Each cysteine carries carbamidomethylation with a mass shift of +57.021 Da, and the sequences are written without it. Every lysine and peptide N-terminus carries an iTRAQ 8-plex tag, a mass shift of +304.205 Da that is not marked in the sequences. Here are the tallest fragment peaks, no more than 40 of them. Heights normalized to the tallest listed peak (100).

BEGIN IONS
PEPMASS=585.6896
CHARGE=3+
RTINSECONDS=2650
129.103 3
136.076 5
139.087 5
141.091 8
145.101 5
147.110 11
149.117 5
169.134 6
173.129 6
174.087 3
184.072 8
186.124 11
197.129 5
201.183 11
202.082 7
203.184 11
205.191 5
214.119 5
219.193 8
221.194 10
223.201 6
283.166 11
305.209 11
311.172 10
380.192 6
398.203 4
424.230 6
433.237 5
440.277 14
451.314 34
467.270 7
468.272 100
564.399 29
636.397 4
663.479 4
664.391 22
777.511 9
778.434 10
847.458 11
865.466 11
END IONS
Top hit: YPVNSINVLK
Est. probability: 99%
PTMs: only the fixed ones; Residues whose order the peaks leave open: P2-V3, N7-V8
What each peak is:
451.314: y1
564.399: y2
777.511: y4
468.272: b1
664.391: b3
778.434: b4
865.466: b5
847.458: b5-H2O
440.277: a1
636.397: a3
169.134: PV-CO internal
174.087: NS-CO internal
184.072: NS-H2O internal
186.124: VN-CO internal
197.129: PV internal
202.082: NS internal
214.119: VN internal
311.172: PVN internal
398.203: PVNS internal
136.076: immonium Y
305.209: cleaved tag

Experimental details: The specimen is from Capra hircus. Experimental condition: strain: Anhui white goat; material: ovary; itraq mix: prepubertal and pubertal ovaries. The protein sample was treated with trypsin for digestion. Spectra from Q Exactive HF.